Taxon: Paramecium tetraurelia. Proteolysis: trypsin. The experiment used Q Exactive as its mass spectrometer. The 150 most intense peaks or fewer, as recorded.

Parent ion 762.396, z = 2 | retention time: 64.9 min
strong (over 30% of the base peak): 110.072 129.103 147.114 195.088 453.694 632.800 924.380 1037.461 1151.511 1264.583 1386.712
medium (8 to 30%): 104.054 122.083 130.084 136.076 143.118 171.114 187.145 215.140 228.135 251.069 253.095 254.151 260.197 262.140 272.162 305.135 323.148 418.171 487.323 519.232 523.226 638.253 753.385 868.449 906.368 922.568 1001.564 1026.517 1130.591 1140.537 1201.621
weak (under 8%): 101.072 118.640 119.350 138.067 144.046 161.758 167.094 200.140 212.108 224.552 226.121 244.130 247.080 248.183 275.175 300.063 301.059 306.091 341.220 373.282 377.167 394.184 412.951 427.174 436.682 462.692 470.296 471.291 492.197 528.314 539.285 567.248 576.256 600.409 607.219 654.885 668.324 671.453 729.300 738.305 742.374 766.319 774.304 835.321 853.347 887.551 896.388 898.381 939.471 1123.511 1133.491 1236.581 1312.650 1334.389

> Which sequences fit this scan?
- HGQAEDQSALNLIK: 99%

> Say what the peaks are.
m/z 147.114: y(1)
m/z 260.197: y(2)
m/z 373.282: y(3)
m/z 487.323: y(4)
m/z 600.409: y(5)
m/z 671.453: y(6)
m/z 1001.564: y(9)
m/z 1130.591: y(10)
m/z 1201.621: y(11)
m/z 1386.712: y(13)
m/z 195.088: b(2)
m/z 323.148: b(3)
m/z 394.184: b(4)
m/z 523.226: b(5)
m/z 638.253: b(6)
m/z 766.319: b(7)
m/z 853.347: b(8)
m/z 427.174: b(8)(2+)
m/z 924.380: b(9)
m/z 462.692: b(9)(2+)
m/z 1037.461: b(10)
m/z 519.232: b(10)(2+)
m/z 1151.511: b(11)
m/z 576.256: b(11)(2+)
m/z 1264.583: b(12)
m/z 632.800: b(12)(2+)
m/z 129.103: y(1)-H2O
m/z 130.084: y(1)-NH3
m/z 470.296: y(4)-NH3
m/z 1312.650: y(12)-NH3
m/z 305.135: b(3)-H2O
m/z 835.321: b(8)-H2O
m/z 418.171: b(8)-H2O(2+)
m/z 906.368: b(9)-H2O
m/z 453.694: b(9)-H2O(2+)
m/z 1133.491: b(11)-H2O
m/z 567.248: b(11)-H2O(2+)
m/z 167.094: a(2)
m/z 896.388: a(9)
m/z 1123.511: a(11)
m/z 753.385: parent-H2O(2+)
m/z 200.140: internal-LN-CO
m/z 228.135: internal-LN
m/z 254.151: internal-SAL-H2O
m/z 272.162: internal-SAL
m/z 341.220: internal-LNL
m/z 101.072: Q immonium
m/z 110.072: H immonium

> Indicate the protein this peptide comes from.
Small ribosomal subunit protein eS1 (GSPATT00035275001, A0C5S9), residues 244 to 257 (not unique: other genes encoding it, 1).